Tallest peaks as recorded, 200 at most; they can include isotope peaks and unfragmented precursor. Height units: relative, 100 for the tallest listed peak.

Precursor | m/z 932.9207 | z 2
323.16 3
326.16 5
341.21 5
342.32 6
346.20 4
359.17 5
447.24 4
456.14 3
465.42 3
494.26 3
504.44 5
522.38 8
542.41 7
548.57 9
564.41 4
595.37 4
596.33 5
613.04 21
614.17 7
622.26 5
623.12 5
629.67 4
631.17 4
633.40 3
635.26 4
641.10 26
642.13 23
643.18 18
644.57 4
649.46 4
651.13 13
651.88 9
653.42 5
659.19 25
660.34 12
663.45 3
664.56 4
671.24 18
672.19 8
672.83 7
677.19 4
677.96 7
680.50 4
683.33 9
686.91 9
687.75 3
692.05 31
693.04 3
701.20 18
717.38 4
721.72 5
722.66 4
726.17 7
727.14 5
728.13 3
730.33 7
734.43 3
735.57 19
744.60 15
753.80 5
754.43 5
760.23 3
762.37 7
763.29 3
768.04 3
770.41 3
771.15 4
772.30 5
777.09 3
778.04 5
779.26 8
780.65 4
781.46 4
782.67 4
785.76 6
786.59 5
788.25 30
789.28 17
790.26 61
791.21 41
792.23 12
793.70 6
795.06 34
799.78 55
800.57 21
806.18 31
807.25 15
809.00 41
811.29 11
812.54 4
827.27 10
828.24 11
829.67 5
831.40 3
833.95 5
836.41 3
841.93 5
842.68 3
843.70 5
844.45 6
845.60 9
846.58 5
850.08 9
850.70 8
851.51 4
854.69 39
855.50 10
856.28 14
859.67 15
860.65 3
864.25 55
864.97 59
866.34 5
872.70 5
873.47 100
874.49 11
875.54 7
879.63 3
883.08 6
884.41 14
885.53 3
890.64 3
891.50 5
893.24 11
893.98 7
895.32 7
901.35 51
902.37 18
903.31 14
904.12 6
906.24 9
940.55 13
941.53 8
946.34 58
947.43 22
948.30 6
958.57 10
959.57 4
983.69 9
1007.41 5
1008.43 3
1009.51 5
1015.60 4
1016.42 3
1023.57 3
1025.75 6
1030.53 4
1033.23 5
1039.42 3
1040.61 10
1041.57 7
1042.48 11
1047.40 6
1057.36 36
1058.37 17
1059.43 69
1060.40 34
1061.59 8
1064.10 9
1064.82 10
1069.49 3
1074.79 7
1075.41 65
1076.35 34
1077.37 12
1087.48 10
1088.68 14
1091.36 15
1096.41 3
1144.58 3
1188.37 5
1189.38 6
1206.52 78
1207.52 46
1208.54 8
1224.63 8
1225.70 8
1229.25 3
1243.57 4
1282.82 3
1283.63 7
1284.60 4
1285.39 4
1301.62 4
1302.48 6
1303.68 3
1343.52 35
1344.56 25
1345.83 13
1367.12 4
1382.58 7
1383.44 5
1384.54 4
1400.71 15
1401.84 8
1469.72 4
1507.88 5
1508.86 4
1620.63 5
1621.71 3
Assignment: (+42.01)-DSNYHFLRPEVSEET 0.85
Modifications: acetylation on the N-terminus
Calculated mass: 1863.8275 Da
Precursor mass error: -0.4 ppm
Bonds covered: 10 of 14
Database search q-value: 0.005
Measured neutral mass: 1863.827 Da
Residues the ladder does not order: N3-Y4, P9-V11, S12-E13
Fragment ions: 790.26 -> y7; 946.34 -> y8; 1059.43 -> y9; 1206.52 -> y10; 1343.52 -> y11; 1620.63 -> y13; 854.69 -> y14++; 659.19 -> b5; 806.18 -> b6; 1075.41 -> b8; 1400.71 -> b11; 809.00 -> b13++; 873.47 -> b14++; 772.30 -> y7-H2O; 641.10 -> b5-H2O; 788.25 -> b6-H2O; 901.35 -> b7-H2O; 1057.36 -> b8-H2O; 1382.58 -> b11-H2O; 631.17 -> a5; 660.34 -> b5 13C; 791.21 -> y7 13C; 807.25 -> b6 13C; 902.37 -> b7-H2O 13C; 947.43 -> y8 13C; 1060.40 -> y9 13C; 1076.35 -> b8 13C; 1207.52 -> y10 13C; 1344.56 -> y11 13C; 1383.44 -> b11-H2O 13C; 1401.84 -> b11 13C; 1621.71 -> y13 13C

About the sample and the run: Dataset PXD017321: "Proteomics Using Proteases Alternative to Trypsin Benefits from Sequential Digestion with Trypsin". Derived from Schizosaccharomyces pombe OY26. Conditions of this sample: strain: oy26; material: whole cell lysate; extract: in-gel digest with AspN. Enzymatic digestion was performed using Asp-N. Setup: LTQ Orbitrap Elite, CID. MS2 resolution: low (0.5 m/z tolerance).